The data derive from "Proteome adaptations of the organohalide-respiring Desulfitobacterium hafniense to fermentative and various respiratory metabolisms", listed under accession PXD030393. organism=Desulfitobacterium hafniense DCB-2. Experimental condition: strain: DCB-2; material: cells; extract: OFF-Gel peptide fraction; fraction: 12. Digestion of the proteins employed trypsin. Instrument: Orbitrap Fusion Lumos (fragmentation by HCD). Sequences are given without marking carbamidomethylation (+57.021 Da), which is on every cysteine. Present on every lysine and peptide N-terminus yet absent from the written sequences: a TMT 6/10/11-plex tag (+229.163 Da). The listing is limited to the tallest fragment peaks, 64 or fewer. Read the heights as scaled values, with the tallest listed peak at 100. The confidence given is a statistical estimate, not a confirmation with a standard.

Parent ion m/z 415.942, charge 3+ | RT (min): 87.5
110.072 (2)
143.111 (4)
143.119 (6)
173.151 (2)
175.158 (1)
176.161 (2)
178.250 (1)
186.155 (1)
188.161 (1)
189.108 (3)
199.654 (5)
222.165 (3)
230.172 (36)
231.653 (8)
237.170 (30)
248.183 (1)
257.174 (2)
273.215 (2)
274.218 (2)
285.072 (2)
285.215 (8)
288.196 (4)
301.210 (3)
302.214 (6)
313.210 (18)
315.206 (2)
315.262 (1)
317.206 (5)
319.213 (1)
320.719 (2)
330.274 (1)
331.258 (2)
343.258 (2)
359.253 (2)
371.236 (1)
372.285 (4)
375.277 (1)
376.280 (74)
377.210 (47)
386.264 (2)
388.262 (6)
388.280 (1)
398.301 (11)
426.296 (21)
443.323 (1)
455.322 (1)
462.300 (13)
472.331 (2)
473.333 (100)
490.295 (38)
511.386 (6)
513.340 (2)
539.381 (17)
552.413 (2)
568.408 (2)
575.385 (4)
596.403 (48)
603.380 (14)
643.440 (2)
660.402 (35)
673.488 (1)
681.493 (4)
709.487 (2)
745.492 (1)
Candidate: M(ox)IIGIPK
ID confidence: very high
Close rivals: -
Calculated monoisotopic mass: 1244.7932 Da; Protein's organism: Desulfitobacterium hafniense; Observed mass: 1244.804 Da
Peak identities: y1 = 376.280, y2 = 473.333, y2^2+ = 237.170, y4 = 643.440, b1 = 377.210, b2 = 490.295, b3 = 603.380, b4 = 660.402, y1-17 = 359.253, y2-18 = 455.322, y3-18 = 568.408, b2-64 = 426.296, b3-64 = 539.381, b4-64 = 596.403, b5-64 = 709.487, a2 = 462.300, a3 = 575.385, intact tag = 230.172